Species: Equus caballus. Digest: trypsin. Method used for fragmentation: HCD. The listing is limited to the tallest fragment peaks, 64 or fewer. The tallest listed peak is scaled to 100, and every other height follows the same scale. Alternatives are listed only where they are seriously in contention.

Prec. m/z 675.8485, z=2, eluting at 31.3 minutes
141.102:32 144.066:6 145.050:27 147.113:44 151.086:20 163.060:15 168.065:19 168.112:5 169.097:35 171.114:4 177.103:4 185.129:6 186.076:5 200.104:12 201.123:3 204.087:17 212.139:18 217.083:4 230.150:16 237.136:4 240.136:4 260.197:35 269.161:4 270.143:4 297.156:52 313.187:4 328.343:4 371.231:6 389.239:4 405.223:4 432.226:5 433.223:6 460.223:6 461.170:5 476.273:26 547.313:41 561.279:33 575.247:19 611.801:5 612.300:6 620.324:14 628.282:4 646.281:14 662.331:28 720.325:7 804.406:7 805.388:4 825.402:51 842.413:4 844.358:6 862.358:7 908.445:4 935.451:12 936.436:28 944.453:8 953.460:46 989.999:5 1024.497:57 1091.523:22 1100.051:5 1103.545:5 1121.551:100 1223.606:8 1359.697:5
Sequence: KTPAQYDASELK
Confidence: confident, 99%
Runners-up: -
PTMs: none | Theoretical neutral mass: 1349.6827 Da | Matched intensity: 73% | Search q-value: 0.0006
Explained peaks: internal PA-CO 141.102 | y1+ 147.113 | internal PA 169.097 | internal AQ 200.104 | b2-H2O+ 212.139 | internal SE 217.083 | b2+ 230.150 | y2+ 260.197 | internal PAQ 297.156 | y3-H2O+ 371.231 | y3+ 389.239 | internal PAQY 460.223 | y4+ 476.273 | y5+ 547.313 | y10++ 561.279 | internal PAQYD 575.247 | y11++ 611.801 | y11++ isotope 612.300 | internal PAQYDA 646.281 | y6+ 662.331 | y7+ 825.402 | y8-H2O+ 935.451 | y8-NH3+ 936.436 | b9-H2O+ 944.453 | y8+ 953.460 | y9+ 1024.497 | y10-H2O+ 1103.545 | y10+ 1121.551